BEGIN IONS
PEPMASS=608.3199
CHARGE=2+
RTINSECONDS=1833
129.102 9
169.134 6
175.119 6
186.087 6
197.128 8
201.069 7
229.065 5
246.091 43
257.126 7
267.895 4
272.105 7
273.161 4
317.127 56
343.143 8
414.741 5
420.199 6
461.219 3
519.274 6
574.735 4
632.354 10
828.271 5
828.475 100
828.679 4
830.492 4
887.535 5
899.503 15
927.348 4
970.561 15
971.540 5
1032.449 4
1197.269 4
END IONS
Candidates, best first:
#1 MNAAPVIVGGMR (confidence 99%)
PTMs: none
Theoretical neutral mass: 1214.6264 Da
Mass error: -0.9 ppm
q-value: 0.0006
Observed mass: 1214.625 Da
Order taken from the database: M1-N2, P5-V6, G9-M11
What each peak is: 169.134 = internal PV-28; 175.119 = y1; 186.087 = internal NA; 197.128 = internal PV; 229.065 = b2-17; 246.091 = b2; 257.126 = internal NAA; 317.127 = b3; 414.741 = y8(2+); 420.199 = y4; 519.274 = y5; 632.354 = y6; 828.475 = y8; 899.503 = y9

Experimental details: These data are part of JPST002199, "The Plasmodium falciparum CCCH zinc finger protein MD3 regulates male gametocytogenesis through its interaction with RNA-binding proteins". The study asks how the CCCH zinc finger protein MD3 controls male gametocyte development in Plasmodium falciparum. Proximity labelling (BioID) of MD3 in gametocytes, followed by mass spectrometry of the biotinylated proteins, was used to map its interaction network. The sample: organism: Plasmodium falciparum. Proteolytic enzyme: trypsin. For these spectra the fragmentation method was HCD.